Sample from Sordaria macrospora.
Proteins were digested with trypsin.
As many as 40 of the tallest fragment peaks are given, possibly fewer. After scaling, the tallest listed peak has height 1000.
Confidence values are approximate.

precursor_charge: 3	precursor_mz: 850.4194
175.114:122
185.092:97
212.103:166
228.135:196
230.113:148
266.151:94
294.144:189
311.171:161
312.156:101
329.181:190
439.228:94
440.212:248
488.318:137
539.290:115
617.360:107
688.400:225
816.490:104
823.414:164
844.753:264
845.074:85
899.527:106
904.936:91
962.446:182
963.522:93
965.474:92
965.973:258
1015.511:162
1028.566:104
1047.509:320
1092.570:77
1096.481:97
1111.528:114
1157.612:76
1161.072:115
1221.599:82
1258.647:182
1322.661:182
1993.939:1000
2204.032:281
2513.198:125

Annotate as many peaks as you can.
- 488.32: y4
- 617.36: y5 +E
- 688.40: y6 +A
- 816.49: y7 +K
- 963.52: y8 +M(+15.99)
- 1092.57: y9 +E
- 1322.66: y11 +TE
- 1993.94: y17
- 230.11: b2 +QT
- 329.18: b3 +V
- 899.53: y8-CH4SO
- 1028.57: y9-CH4SO
- 1157.61: y10-CH4SO
- 2204.03: y19-NH3
- 212.10: b2-H2O
- 311.17: b3-H2O
- 312.16: b3-NH3
- 439.23: b4-H2O
- 440.21: b4-NH3
- 1096.48: b10-H2O
- 228.14: int. VQ

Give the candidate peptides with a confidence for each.
QTVQVADNEELTEEM(+15.99)KAESILR - firm

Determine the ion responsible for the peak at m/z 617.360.
The ion y5 gives the peak at m/z 617.360; it corresponds to the last 5 residues (ESILR), charge 1+.

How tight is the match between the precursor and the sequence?
Calculated m/z 850.4182 implies an error of +1.5 ppm.

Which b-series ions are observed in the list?
b2 and b3.